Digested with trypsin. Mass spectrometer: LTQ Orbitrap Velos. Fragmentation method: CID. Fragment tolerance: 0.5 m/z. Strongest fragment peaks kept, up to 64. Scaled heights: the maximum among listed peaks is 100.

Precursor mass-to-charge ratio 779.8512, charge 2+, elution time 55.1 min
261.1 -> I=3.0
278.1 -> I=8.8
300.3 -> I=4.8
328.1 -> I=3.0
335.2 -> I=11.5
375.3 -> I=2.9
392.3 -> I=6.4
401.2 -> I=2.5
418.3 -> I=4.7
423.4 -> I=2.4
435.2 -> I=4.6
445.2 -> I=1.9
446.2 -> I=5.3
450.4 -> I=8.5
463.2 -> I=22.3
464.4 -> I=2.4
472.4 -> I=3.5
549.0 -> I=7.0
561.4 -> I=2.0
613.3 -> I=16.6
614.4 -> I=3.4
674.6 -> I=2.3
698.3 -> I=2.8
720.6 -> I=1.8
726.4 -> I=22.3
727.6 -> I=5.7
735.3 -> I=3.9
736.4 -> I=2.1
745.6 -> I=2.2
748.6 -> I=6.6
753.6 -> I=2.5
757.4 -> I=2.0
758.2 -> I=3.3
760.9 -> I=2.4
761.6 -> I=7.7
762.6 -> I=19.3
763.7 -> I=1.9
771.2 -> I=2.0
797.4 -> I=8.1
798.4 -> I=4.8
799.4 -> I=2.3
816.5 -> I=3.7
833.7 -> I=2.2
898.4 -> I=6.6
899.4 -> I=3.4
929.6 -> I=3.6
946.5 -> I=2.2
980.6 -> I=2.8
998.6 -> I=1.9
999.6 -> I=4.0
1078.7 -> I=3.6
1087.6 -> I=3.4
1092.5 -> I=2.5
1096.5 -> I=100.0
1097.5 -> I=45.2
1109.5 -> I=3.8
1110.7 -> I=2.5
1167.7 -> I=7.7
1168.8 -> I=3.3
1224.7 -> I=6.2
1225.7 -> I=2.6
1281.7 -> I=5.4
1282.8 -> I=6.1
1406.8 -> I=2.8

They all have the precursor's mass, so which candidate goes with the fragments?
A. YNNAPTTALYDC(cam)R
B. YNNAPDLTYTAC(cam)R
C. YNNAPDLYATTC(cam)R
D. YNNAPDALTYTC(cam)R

A, that is, YNNAPTTALYDC(cam)R.

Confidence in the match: 99%
Peak assignments:
335.2	y2
450.4	y3
613.3	y4
726.4	y5
797.4	y6
898.4	y7
999.6	y8
1096.5	y9
549.0	y9²⁺
1167.7	y10
1281.7	y11
278.1	b2
392.3	b3
463.2	b4
762.6	b7
946.5	b9
1109.5	b10
1224.7	b11
1078.7	y9-H2O
261.1	b2-NH3
375.3	b3-NH3
445.2	b4-H2O
446.2	b4-NH3
816.5	b8-NH3
929.6	b9-NH3
1092.5	b10-NH3
435.2	a4
464.4	b4 iso1
614.4	y4 iso1
763.7	b7 iso1
798.4	y6 iso1
899.4	y7 iso1
1097.5	y9 iso1
1110.7	b10 iso1
1168.8	y10 iso1
1225.7	b11 iso1